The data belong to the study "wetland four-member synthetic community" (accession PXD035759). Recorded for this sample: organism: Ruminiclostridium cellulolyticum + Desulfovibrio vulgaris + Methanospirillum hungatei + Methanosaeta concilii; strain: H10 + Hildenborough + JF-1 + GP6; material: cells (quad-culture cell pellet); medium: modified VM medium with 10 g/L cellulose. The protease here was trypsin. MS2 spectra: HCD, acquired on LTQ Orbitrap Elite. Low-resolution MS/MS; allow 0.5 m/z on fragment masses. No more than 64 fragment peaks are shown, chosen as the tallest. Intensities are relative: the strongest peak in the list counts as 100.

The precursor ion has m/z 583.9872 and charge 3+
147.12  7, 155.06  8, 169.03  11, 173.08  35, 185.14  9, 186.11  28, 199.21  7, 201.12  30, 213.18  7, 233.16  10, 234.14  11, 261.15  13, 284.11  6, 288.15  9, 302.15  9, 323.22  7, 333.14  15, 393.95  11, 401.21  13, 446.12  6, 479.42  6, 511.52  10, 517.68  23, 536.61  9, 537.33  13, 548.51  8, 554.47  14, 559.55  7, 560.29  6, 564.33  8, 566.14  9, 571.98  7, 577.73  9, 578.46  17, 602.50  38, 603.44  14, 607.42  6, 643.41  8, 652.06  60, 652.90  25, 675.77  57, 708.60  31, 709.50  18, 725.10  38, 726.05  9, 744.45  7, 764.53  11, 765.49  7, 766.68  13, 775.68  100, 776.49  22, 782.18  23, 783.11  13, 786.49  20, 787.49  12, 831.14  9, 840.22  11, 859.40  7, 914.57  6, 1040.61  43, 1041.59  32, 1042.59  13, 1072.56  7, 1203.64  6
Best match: AETVGQHLKPLLSNDK [very high, 99%]
Modifications: none; Theoretical neutral mass: 1748.9421 Da; Precursor error: -1.3 ppm; Share of listed intensity explained: 38%; From protein: Mannitol dehydrogenase domain protein (Ccel_0139, B8I4H3)
Matched peaks:
147.12  7 "y1", 155.06  8 "n/a", 169.03  11 "n/a", 173.08  35 "a2", 185.14  9 "n/a", 186.11  28 "n/a", 199.21  7 "n/a", 201.12  30 "b2", 213.18  7 "n/a", 233.16  10 "n/a", 234.14  11 "n/a", 261.15  13 "n/a", 284.11  6 "b3-H2O", 288.15  9 "n/a", 302.15  9 "b3", 323.22  7 "n/a", 333.14  15 "n/a", 393.95  11 "y7²⁺", 401.21  13 "b4", 446.12  6 "y4-NH3", 479.42  6 "n/a", 511.52  10 "n/a", 517.68  23 "y14³⁺", 536.61  9 "n/a", 537.33  13 "n/a", 548.51  8 "n/a", 554.47  14 "n/a", 559.55  7 "n/a", 560.29  6 "n/a", 564.33  8 "n/a", 566.14  9 "n/a", 571.98  7 "n/a", 577.73  9 "n/a", 578.46  17 "n/a", 602.50  38 "n/a", 603.44  14 "n/a", 607.42  6 "n/a", 643.41  8 "n/a", 652.06  60 "n/a", 652.90  25 "n/a", 675.77  57 "y12²⁺", 708.60  31 "n/a", 709.50  18 "n/a", 725.10  38 "y13²⁺", 726.05  9 "n/a", 744.45  7 "n/a", 764.53  11 "n/a", 765.49  7 "n/a", 766.68  13 "y14-H2O²⁺", 775.68  100 "y14²⁺", 776.49  22 "n/a", 782.18  23 "n/a", 783.11  13 "n/a", 786.49  20 "y7", 787.49  12 "y7+i", 831.14  9 "y15-H2O²⁺", 840.22  11 "y15²⁺", 859.40  7 "n/a", 914.57  6 "y8", 1040.61  43 "n/a", 1041.59  32 "n/a", 1042.59  13 "n/a", 1072.56  7 "n/a", 1203.64  6 "n/a"